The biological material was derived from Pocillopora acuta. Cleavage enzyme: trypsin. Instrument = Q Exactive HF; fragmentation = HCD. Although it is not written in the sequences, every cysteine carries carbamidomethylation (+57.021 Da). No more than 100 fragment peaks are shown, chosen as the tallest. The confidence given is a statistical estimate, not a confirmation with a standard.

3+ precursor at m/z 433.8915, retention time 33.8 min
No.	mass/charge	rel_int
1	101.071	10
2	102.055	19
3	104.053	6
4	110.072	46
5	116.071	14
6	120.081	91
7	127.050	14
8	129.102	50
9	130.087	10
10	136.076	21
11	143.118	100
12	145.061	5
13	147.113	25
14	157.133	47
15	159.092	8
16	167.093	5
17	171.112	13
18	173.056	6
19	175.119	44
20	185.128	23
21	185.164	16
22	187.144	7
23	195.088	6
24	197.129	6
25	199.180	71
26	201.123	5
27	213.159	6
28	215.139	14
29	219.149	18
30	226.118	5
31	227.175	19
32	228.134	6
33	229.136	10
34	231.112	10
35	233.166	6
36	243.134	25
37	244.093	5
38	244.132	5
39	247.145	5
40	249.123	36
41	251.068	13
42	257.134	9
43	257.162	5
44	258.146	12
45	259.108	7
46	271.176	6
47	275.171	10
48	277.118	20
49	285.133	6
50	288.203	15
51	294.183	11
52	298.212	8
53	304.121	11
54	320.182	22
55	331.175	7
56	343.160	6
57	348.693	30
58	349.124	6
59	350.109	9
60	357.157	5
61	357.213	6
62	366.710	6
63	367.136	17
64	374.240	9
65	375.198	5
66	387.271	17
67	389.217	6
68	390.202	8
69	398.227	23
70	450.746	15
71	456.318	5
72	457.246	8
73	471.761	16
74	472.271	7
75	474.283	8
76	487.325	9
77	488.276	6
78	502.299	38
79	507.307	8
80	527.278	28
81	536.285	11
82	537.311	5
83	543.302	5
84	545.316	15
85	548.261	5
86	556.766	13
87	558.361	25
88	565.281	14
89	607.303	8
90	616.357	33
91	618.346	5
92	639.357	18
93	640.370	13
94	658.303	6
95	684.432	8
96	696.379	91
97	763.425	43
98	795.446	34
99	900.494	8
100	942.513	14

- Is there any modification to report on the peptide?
  No modification to report.

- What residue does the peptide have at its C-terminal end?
  R (arginine).

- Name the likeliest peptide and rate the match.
  GIDNHFAAWLR
Assignment confidence: 99%

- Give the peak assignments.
  y1 +R = 175.119, y2 +L = 288.203, y3 +W = 474.283, y4 +A = 545.316, y5 +A = 616.357, y6 +F = 763.425, y7^2+ +H = 450.746, y9^2+ +DN = 565.281, b2 +GI = 171.112, y2-NH3 = 271.176, y9-NH3^2+ = 556.766, a2 = 143.118, a3 = 258.146, int IDN = 343.160, int DNH = 367.136, H immonium = 110.072, F immonium = 120.081, W immonium = 159.092
Probably mixed in: AILVNEVALVQK (3+), giving y1 = 147.113, b2 = 185.128, y2 = 275.171, b3 = 298.212, y3 = 374.240, y4 = 487.325, y5 = 558.361, b6 = 640.370